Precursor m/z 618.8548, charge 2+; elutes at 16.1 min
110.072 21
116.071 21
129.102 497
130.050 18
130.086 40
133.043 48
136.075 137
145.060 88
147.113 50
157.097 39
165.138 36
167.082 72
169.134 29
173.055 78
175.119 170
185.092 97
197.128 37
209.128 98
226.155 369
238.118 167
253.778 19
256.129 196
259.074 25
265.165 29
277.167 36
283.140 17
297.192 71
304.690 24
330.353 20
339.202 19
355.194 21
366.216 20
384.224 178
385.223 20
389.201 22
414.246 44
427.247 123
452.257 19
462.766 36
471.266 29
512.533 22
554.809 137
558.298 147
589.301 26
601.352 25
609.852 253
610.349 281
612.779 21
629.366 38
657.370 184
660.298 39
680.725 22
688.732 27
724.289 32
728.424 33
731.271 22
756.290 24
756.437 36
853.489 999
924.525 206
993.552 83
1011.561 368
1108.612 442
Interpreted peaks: 175.119 y1 +R, 414.246 y4 +PAA, 471.266 y5 +G, 558.298 y6 +S, 657.370 y7 +V, 756.437 y8 +V, 853.489 y9 +P, 427.247 y9^2, 924.525 y10 +A, 462.766 y10^2, 1011.561 y11 +S, 1108.612 y12 +P, 554.809 y12^2, 226.155 b2 +KP, 384.224 b4 +SA, 993.552 y11-H2O, 209.128 b2-NH3, 366.216 b4-H2O, 609.852 prec-H2O^2, 610.349 prec-NH3^2, 145.060 int. SG, 157.097 int. PS-CO, 167.082 int. PS-H2O, 169.134 int. PV-CO, 185.092 int. PS, 197.128 int. PV, 238.118 int. PSA-H2O, 256.129 int. PSA
Candidate peptides: {"KPSAPVVSGPAAR": 0.99}
Mods: none
Formula: C54H93N17O16
Precursor error: -2.9 ppm
Backbone bonds with an ion: 10 of 12
Neutral mass: 1235.695 Da

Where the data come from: Sample source (organism): Homo sapiens. Recorded for this sample: material: urine; clinical group: healthy; extract: protein fraction (ultrafiltration retentate, digested); fraction: fraction 6; method: LC-MS/MS, Q Exactive. For these spectra the fragmentation method was HCD.